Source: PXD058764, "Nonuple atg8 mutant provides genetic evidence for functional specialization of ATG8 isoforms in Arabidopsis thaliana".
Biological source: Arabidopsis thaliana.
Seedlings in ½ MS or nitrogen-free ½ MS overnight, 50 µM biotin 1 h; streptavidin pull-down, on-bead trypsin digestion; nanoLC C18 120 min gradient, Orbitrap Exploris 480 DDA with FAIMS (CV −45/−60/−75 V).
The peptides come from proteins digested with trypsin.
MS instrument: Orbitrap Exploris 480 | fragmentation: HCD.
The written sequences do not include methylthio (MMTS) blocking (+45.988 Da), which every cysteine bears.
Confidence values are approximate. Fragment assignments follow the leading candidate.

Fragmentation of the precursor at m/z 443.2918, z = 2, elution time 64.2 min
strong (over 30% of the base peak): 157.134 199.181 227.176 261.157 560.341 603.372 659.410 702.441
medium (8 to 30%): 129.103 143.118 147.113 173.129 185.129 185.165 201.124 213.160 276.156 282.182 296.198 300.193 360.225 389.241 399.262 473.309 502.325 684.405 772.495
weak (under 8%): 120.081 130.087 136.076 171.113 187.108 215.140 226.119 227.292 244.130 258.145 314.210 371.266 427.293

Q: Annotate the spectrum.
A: y1 +K (147.113); y2 +N (261.157); y3 +V (360.225); y4 +L (473.309); y5 +S (560.341); y6 +V (659.410); y7 +L (772.495); b2 +LL (227.176); y1-18 (129.103); y1-17 (130.087); y2-17 (244.130); a2 (199.181); SL-28 internal (173.129); LV-28 internal (185.165); VS internal (187.108); SL internal (201.124); LV internal (213.160); LVS-18 internal (282.182); LVS internal (300.193); VSLV internal (399.262)

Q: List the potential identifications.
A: LLVSLVNK (high)

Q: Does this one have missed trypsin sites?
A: No missed cleavages.

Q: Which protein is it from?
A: Protein SLOW WALKER 2 (SWA2, F4IDC2), residues 345 to 352 (other genes whose proteins hold it: 3).

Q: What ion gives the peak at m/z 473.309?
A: m/z 473.309, ion y4, the last 4 residues (LVNK), charge 1+.